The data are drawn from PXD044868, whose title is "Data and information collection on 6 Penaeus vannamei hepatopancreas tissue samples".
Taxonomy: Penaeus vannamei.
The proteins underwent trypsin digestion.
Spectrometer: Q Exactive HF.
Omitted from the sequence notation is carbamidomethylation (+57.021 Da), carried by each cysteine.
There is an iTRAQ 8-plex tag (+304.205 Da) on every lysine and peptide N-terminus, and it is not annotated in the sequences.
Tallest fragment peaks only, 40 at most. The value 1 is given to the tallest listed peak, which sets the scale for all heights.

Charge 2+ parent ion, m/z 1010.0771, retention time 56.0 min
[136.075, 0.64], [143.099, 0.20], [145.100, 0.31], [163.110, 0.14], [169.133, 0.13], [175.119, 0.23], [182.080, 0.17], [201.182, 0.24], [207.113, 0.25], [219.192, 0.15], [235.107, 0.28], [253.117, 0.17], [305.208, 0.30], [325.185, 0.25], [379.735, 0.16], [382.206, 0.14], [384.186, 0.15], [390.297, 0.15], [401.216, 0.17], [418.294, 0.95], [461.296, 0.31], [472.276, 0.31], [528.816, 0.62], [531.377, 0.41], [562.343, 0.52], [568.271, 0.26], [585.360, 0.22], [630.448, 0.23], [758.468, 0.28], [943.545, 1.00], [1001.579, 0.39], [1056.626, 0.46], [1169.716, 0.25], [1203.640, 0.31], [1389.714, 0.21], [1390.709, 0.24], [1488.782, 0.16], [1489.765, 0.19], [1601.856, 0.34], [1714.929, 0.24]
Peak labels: 418.294 -> b1, 531.377 -> b2, 1001.579 -> y9, 1601.856 -> y15, 1203.640 -> y11, 1390.709 -> y13 isotope, 175.119 -> y1, 630.448 -> b3, 1389.714 -> y13, 401.216 -> y3, 1488.782 -> y14, 390.297 -> a1, 384.186 -> y3-17
Matches:
1. ILVADSDALVGFLPER, probability 0.90
PTMs: only the fixed ones | Calculated mass: 2018.1355 Da | Mass error: +2.1 ppm | Bonds covered: 7 of 15 | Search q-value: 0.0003 | From protein: Electron transfer flavoprotein subunit alpha (C7M84_009144, A0A3R7QMR5) | Taxon: Penaeus vannamei | Neutral mass: 2018.140 Da